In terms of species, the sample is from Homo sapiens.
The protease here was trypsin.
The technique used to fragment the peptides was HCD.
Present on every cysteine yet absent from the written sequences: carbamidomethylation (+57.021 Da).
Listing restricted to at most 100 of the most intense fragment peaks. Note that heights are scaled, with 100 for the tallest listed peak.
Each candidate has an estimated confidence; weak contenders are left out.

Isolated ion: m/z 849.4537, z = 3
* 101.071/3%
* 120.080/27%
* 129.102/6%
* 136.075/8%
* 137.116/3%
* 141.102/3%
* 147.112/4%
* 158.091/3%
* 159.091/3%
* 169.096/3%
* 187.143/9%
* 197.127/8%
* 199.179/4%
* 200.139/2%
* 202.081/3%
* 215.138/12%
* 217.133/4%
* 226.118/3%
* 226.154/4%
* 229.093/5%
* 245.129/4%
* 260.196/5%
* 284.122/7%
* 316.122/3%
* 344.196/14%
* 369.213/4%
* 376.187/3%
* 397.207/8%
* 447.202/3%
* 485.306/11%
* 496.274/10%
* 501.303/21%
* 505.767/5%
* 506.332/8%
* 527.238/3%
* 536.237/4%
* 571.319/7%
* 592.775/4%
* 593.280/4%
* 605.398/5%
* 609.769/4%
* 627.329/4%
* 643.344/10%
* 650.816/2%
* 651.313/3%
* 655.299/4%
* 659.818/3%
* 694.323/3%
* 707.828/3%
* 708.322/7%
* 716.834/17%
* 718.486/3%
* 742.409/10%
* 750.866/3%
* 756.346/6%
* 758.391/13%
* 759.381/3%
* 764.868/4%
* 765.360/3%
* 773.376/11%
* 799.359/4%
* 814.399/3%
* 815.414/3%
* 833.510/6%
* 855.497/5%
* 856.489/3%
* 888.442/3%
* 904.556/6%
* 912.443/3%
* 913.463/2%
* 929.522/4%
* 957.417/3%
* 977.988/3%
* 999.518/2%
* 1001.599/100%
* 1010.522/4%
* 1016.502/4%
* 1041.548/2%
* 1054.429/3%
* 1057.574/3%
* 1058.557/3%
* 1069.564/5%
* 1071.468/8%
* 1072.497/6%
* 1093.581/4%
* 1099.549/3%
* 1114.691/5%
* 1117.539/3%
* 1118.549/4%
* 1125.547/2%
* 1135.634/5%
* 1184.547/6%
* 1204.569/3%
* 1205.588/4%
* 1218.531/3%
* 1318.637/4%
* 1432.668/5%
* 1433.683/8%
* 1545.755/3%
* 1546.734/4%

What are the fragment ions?
mz,ion
101.071,immonium Q
120.080,immonium F
129.102,y1-H2O
141.102,PA-CO internal
147.112,y1
169.096,PA internal
187.143,a2
197.127,b2-H2O
202.081,SN internal
215.138,b2
217.133,FP-CO internal
226.154,PK internal
229.093,NN internal
245.129,FP internal
260.196,y2
284.122,PAD internal
316.122,SNN internal
344.196,b3-H2O
397.207,IPAD internal
496.274,PADIV internal
501.303,y9(2+)
506.332,y4
605.398,y5
643.344,PADIVF internal
650.816,b12-H2O(2+)
651.313,b12-H2O(2+)+i
655.299,PKEGDQ internal
659.818,b12(2+)
707.828,b13-H2O(2+)
708.322,b13-NH3(2+)
716.834,b13(2+)
718.486,y6
764.868,b14-NH3(2+)
773.376,b14(2+)
833.510,y7
888.442,b8
904.556,y8
1001.599,y9
1016.502,b9
1099.549,b10-H2O
1114.691,y10
1117.539,b10
1118.549,b10+i
1204.569,b11
1318.637,b12
1432.668,b13
1433.683,b13+i
1545.755,b14

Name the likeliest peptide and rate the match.
#1 ITFPKEGDQTSNNIPADIVFVLK (99%)